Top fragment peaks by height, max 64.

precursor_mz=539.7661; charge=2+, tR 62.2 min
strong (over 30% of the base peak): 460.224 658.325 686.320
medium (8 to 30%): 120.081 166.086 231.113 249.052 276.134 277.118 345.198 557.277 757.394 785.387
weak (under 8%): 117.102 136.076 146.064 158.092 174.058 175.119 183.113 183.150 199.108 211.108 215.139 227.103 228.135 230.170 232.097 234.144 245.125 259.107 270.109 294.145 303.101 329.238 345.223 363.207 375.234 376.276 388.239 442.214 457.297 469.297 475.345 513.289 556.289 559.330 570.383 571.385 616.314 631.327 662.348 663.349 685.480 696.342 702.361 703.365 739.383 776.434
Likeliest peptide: (tmt)-DDPEVQF - 0.98
Molecular formula: C45[13C]4H72N9[15N]O17
Calculated mass: 1077.5181 Da
Share of listed intensity explained: 79%
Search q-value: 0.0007
Order not shown by the fragments: none
Annotated peaks:
y1: 166.086
y2: 294.145
b1: 345.198
b2: 460.224
b3: 557.277
b4: 686.320
b5: 785.387
y2-18: 276.134
y2-17: 277.118
b2-18: 442.214
a4: 658.325
a5: 757.394
internal-PE-28: 199.108
internal-PE: 227.103
internal-VQ: 228.135
Imm-F: 120.081
tag ion: 230.170

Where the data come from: Species of origin: Homo sapiens. Conditions of this sample: strain: HEK293; material: cell lysate; treatment: anti-myc co-immunoprecipitation (PMP22 bait); extract: anti-myc immunoprecipitate; method: TMT 6-plex, MudPIT LC-MS/MS. Enzymatic digestion was performed using trypsin. Dissociation method: HCD.